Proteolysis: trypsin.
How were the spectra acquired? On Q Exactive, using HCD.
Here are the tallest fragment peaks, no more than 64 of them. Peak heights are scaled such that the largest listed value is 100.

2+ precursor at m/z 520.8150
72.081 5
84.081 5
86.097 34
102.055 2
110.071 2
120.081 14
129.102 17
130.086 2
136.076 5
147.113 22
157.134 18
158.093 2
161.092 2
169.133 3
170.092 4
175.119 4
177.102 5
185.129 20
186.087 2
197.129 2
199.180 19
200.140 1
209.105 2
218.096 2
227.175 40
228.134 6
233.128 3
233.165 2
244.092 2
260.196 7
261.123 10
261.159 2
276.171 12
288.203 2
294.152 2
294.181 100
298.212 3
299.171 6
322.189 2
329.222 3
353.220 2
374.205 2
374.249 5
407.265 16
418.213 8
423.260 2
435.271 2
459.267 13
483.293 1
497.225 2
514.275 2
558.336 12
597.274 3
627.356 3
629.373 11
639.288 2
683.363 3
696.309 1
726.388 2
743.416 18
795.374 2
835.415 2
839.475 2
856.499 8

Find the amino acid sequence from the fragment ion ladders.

Precursor m/z = 520.8150, charge = 2+, neutral mass = 1039.615 Da.

y ladder, starting at 19.018 for water plus a proton, read from the C-terminus:
y1 175.119: +156.101 = R
y2 288.203: +113.084 = L/I
y4 459.267: +171.064 = maybe G + N; order not shown
y5 558.336: +99.069 = V
y6 629.373: +71.037 = A
y7 743.416: +114.043 = N
y8 856.499: +113.083 = L/I
End of the y ladder to MH+: 184.12 = maybe A + L/I; order not shown

Stepping through the b ions from the N-terminus, beginning from a proton (1.007):
b2 185.129: +184.122 = maybe A + L/I; order not shown
b3 298.212: +113.083 = L/I
b5 483.293: +185.081 = maybe A + N, or G + Q; order not shown

Reading, N- to C-terminus: <184.122>LNAV<171.064>LR (unresolved stretches are given as masses). L stands for leucine or isoleucine, which have the same mass.

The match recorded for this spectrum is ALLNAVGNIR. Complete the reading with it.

184.122 Da is AL, whose residues add up to 184.121.
171.064 Da is GN, whose residues add up to 171.064.
The whole peptide comes to 1039.614 Da, against 1039.615 measured.

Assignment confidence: firm, 99%
Fragment annotation: imm V 72.081, imm L/I 86.097, a2 157.134, y1-NH3 158.093, y1 175.119, b2 185.129, int(AVG) 228.134, y2 288.203, b3 298.212, int(LNA) 299.171, y4 459.267, b5 483.293, y5 558.336, y6 629.373, y7-NH3 726.388, y7 743.416, y8-NH3 839.475, y8 856.499